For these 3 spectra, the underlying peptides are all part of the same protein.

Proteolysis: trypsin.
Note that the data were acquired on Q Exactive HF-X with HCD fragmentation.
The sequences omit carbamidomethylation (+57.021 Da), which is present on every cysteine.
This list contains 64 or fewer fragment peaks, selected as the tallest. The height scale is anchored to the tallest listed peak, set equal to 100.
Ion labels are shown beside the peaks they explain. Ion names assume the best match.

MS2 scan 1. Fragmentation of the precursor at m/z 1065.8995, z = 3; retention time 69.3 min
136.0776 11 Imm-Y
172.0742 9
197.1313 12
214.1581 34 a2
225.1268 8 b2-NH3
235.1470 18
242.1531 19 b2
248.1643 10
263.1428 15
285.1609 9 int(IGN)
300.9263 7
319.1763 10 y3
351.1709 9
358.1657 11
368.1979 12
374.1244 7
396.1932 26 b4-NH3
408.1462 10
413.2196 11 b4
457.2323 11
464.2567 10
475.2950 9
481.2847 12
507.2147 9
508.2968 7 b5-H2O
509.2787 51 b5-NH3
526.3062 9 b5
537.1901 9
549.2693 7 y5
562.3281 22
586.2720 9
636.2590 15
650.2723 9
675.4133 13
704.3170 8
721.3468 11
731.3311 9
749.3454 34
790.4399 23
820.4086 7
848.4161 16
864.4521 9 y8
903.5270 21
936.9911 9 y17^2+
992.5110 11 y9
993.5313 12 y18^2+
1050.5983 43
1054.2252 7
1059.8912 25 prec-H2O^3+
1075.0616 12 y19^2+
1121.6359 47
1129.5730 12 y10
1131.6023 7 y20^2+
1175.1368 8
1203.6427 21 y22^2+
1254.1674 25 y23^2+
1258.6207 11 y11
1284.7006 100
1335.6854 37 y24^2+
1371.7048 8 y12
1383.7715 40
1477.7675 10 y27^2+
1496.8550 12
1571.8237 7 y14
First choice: QIGNIYTGSLYLGLMSLLEHQTTLTEGSR (99%)

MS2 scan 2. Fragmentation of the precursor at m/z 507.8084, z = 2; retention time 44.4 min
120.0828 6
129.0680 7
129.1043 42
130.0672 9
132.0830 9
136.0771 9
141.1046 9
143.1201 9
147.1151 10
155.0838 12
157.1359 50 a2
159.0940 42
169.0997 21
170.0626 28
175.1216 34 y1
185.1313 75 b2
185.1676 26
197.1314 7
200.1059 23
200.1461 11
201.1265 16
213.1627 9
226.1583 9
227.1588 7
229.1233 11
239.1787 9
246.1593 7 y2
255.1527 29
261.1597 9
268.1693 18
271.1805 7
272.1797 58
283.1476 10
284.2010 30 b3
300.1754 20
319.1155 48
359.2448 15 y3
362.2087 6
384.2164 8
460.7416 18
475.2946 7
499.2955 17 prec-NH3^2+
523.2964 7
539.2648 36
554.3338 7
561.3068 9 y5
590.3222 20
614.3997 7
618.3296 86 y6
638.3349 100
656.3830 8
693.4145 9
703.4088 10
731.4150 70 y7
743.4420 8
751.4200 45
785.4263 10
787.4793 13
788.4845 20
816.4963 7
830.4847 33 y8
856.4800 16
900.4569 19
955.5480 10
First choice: ALVIGSDIAR (99%)

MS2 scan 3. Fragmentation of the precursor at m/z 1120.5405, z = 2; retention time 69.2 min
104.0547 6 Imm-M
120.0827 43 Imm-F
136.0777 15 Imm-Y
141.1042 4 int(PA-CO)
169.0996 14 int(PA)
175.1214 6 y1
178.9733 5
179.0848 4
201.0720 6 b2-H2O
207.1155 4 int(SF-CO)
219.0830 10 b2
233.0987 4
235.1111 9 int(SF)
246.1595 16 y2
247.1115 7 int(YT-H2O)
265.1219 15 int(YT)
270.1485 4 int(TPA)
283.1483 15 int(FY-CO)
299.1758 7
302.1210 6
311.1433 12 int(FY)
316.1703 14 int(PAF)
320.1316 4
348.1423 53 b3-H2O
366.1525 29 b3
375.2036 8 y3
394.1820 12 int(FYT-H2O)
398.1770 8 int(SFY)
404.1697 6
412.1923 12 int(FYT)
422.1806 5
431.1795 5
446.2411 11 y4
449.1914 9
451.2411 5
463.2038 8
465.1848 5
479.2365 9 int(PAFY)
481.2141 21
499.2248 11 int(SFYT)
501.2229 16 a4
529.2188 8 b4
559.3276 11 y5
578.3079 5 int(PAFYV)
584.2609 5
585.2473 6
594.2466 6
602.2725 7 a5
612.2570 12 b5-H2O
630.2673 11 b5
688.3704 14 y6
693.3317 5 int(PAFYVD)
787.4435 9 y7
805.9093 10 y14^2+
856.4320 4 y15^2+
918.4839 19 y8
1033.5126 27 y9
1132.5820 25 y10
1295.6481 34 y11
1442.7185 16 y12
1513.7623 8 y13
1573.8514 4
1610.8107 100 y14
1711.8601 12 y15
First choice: MSFYTPAFYVDMVELAEAR (99%)

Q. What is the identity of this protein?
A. Hydroxymethylglutaryl-CoA synthase (mvaS, A0A1D2L756, Brochothrix thermosphacta).

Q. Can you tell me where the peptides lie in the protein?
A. MSFYTPAFYVDMVELAEAR (8-26), ALVIGSDIAR (133-142), QIGNIYTGSLYLGLMSLLEHQTTLTEGSR (272-300).

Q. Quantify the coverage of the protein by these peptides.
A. Covered residues: 58/388 (15%).